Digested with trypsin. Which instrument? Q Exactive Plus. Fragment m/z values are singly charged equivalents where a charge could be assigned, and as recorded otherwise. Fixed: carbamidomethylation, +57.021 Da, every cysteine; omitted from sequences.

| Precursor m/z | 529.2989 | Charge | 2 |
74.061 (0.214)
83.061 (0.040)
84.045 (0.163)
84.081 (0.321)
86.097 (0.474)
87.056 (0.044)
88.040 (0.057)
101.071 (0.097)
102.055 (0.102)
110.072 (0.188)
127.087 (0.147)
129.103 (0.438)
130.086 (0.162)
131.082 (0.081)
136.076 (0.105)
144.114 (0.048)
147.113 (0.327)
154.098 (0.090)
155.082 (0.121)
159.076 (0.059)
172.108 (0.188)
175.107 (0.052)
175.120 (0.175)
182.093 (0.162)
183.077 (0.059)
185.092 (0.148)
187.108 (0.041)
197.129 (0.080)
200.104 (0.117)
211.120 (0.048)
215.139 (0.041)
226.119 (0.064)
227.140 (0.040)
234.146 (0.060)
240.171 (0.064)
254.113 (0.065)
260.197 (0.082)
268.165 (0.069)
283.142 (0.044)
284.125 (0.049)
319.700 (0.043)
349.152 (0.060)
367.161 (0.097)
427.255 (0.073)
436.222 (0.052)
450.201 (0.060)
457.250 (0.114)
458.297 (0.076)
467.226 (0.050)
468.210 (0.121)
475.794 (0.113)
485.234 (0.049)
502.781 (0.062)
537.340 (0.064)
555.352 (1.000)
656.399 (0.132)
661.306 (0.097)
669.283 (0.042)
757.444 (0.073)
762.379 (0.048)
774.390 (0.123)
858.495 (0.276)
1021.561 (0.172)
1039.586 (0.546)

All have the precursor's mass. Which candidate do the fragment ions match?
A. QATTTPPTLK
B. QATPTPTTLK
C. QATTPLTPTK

Option A, QATTTPPTLK.

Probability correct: 99%
Peak labels: {"y5+": 555.352, "immonium L/I": 86.097, "y1-H2O+": 129.103, "y1+": 147.113, "immonium K-NH3": 84.081, "y8+": 858.495, "immonium T": 74.061, "a2+": 172.108, "immonium Q-NH3": 84.045, "y1-NH3+": 130.086, "b2-H2O+": 182.093, "y6+": 656.399, "b2+": 200.104, "a1+": 101.071, "y2+": 260.197, "internal TL-H2O": 197.129, "y4+": 458.297, "y7+": 757.444, "y5-H2O+": 537.340, "b2-NH3+": 183.077, "b3-NH3+": 284.125, "b5-H2O+": 485.234, "b3-H2O+": 283.142, "y6-H2O++": 319.700, "internal TL": 215.139}